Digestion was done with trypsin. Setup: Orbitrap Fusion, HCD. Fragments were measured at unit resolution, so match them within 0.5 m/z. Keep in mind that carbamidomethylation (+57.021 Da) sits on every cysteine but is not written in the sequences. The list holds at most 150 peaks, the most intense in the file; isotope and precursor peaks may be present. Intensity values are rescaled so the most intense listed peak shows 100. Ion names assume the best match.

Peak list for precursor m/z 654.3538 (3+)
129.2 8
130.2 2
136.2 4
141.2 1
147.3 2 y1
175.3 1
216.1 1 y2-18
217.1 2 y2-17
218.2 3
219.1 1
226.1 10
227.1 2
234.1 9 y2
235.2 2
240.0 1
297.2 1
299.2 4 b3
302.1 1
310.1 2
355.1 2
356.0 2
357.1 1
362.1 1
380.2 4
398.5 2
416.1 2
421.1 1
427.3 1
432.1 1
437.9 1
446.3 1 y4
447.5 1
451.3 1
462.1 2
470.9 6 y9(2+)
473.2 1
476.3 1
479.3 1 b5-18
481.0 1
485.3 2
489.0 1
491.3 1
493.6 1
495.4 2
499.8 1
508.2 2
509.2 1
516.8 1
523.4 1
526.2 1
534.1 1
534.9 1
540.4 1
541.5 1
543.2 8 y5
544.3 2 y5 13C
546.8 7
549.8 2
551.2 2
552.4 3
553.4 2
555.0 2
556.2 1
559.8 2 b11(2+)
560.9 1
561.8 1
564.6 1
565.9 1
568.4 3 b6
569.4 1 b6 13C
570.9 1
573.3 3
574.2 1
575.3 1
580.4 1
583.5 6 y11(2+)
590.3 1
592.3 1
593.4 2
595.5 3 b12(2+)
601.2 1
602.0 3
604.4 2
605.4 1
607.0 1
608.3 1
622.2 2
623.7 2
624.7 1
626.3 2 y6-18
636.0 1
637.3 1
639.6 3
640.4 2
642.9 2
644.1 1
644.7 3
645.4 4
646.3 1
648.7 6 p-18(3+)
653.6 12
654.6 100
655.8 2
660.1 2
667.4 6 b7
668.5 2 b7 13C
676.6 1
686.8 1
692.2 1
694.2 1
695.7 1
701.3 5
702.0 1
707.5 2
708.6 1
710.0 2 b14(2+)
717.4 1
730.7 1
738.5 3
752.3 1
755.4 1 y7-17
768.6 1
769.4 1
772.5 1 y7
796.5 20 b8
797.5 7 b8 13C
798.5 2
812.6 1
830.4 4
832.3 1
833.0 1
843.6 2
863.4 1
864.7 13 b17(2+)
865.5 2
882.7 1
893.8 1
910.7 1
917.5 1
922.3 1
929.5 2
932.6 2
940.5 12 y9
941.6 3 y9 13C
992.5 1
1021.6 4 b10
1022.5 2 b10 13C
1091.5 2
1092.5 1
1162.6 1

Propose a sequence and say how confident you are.
AARPTAVEPKPAQTPPDSK
Estimated probability: 99%

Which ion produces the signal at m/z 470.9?
m/z: 470.9 | Ion: y9(2+) | Description: the last 9 residues (PAQTPPDSK), charge 2+

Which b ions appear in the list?
b3, b6, b7, b8, b10, b11, b12, b14 and b17.